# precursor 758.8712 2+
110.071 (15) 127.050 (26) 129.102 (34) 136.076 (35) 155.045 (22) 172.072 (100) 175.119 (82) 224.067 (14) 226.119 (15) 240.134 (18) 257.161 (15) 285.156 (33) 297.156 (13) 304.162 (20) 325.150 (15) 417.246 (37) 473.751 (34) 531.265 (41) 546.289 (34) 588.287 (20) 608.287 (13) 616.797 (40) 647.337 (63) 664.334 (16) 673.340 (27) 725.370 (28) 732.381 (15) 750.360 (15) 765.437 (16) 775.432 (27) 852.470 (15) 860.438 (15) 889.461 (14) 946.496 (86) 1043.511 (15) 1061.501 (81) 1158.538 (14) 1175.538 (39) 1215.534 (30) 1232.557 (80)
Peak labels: y1 +R (175.119) | y2 +E (304.162) | y3 +L (417.246) | y4 +E (546.289) | y5 +T (647.337) | y6 +K (775.432) | y8 +GN (946.496) | y8²⁺ (473.751) | y9²⁺ +N[Deamidated] (531.265) | y10²⁺ +N (588.287) | y11²⁺ +G (616.797) | y12²⁺ +L (673.340) | b2 +GN (172.072) | b3 +L (285.156) | y9-H2O (1043.511) | y10-NH3 (1158.538) | y11-NH3²⁺ (608.287) | y12-H2O²⁺ (664.334) | b2-NH3 (155.045) | b4-NH3 (325.150) | a3 (257.161) | parent-NH3²⁺ (750.360)
Rank 1: GNLGNN[Deamidated]GNKTELER
Confidence: 90%
Competing matches: GNLGN[Deamidated]NGNKTELER, 5%
The fragments leave the site open.
PTMs: deamidation on N6 | Error: +0.1 ppm | Protein match: Serine/arginine-rich splicing factor 3 (SRSF3, P84103) | Location: 15-28

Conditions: The sample was prepared from Homo sapiens. Experimental condition: clinical group: histologically normal; time: adult; material: retina; extract: SDS-PAGE gel protein fractionation; method: gel fractionation, LTQ Orbitrap Elite; fraction: 20. These are HCD spectra.